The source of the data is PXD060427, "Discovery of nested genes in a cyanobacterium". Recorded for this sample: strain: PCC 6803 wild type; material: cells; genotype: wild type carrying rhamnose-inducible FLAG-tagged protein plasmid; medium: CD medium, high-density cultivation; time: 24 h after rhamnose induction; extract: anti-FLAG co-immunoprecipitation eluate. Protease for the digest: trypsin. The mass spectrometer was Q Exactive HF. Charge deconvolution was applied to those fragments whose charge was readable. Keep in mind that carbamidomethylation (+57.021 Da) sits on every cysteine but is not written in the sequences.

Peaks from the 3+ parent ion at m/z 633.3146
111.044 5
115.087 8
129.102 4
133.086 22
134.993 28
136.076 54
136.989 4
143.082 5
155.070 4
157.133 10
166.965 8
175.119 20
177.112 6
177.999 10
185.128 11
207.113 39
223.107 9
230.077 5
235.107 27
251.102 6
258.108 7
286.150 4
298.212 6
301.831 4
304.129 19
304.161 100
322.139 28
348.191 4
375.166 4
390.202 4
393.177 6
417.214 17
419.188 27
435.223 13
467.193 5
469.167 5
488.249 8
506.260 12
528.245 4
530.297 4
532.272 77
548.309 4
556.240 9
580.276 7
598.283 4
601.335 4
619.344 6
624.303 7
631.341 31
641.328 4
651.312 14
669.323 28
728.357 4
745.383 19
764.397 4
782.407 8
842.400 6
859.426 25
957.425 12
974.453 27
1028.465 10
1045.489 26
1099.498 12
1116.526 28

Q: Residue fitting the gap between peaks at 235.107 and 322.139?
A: The observed gap, 87.032, agrees with the residue mass of serine (S), 87.032.

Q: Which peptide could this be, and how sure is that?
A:
- YASYALIAADNNVLDER (confident)

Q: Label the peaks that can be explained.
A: internal-AA-CO (115.09) | immonium Y (136.08) | internal-AA (143.08) | internal-AL-CO (157.13) | y1 (175.12) | internal-AL (185.13) | a2 (207.11) | internal-SY-CO (223.11) | internal-DN (230.08) | b2 (235.11) | internal-SY (251.10) | internal-AAD (258.11) | y2-H2O (286.15) | internal-ALI (298.21) | b3-H2O (304.13) | y2 (304.16) | b3 (322.14) | internal-YAL (348.19) | internal-ASYA (393.18) | y3 (419.19) | internal-SYAL (435.22) | b4-H2O (467.19) | a5 (528.25) | y4 (532.27) | b5 (556.24) | y5 (631.34) | a6 (641.33) | b6-H2O (651.31) | b6 (669.32) | y6-NH3 (728.36) | y6 (745.38) | b7-H2O (764.40) | b7 (782.41) | y7-NH3 (842.40) | y7 (859.43) | y8-NH3 (957.43) | y8 (974.45) | y9-NH3 (1028.47) | y9 (1045.49) | y10-NH3 (1099.50) | y10 (1116.53)

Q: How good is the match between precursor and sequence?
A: The deviation from the calculated m/z of 633.3145 is +0.1 ppm.

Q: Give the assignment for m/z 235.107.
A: The signal at m/z 235.107 is annotated b2: the first 2 residues (YA), charge 1+.